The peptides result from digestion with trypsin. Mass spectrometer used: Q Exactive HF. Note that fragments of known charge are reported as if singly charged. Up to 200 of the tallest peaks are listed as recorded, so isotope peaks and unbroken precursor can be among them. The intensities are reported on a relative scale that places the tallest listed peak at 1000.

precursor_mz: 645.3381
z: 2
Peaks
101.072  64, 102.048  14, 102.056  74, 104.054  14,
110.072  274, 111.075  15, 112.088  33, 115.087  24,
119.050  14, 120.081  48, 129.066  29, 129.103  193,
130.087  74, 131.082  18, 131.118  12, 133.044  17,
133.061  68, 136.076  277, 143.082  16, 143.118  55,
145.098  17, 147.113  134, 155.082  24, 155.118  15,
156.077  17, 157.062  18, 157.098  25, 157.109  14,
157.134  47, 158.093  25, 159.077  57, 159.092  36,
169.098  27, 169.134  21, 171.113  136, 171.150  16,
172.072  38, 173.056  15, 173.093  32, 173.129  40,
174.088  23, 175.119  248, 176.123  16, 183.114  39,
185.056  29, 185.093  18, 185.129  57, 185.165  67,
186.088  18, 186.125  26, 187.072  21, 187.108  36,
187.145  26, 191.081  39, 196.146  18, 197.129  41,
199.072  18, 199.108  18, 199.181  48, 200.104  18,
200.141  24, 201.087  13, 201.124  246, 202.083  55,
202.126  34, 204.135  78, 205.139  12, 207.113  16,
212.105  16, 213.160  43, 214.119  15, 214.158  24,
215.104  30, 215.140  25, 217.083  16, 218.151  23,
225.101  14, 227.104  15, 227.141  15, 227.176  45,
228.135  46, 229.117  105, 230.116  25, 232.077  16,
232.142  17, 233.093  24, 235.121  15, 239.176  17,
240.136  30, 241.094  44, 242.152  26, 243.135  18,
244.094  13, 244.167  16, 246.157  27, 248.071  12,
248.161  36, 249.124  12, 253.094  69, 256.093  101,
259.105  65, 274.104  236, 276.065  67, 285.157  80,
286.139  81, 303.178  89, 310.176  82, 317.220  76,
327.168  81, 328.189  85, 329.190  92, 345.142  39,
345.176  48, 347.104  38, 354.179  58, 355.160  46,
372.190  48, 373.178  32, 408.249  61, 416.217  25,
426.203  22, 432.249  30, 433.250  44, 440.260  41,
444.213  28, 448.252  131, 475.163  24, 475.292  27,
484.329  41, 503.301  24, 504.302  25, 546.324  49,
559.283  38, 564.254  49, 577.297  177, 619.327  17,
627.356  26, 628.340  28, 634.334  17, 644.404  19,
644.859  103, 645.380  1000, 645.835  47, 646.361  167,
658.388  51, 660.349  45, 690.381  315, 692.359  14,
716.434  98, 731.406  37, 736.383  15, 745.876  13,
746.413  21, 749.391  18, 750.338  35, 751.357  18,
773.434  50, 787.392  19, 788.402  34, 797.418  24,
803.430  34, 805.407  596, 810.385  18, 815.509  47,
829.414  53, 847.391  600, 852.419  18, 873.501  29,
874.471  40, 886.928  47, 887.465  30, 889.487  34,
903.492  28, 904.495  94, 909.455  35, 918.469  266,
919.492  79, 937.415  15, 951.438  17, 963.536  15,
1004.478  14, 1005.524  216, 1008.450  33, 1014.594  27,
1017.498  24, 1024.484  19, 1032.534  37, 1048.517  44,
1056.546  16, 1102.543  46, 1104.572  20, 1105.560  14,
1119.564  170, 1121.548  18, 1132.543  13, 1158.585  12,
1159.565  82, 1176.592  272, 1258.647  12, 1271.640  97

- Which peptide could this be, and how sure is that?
  IGNSLDLETTAR 99%

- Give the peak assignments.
    175.12 y1
  246.16 y2
  448.25 y4
  577.30 y5
  690.38 y6
  805.41 y7
  1005.52 y9
  1119.56 y10
  1176.59 y11
  171.11 b2
  285.16 b3
  372.19 b4
  157.11 y1-H2O
  158.09 y1-NH3
  559.28 y5-H2O
  787.39 y7-H2O
  1102.54 y10-NH3
  1158.59 y11-H2O
  1159.57 y11-NH3
  354.18 b4-H2O
  355.16 b4-NH3
  143.12 a2
  241.09 int. GNS-H2O
  259.11 int. GNS
  102.06 E immonium
  112.09 R-NH3 immonium
  176.12 y1 13C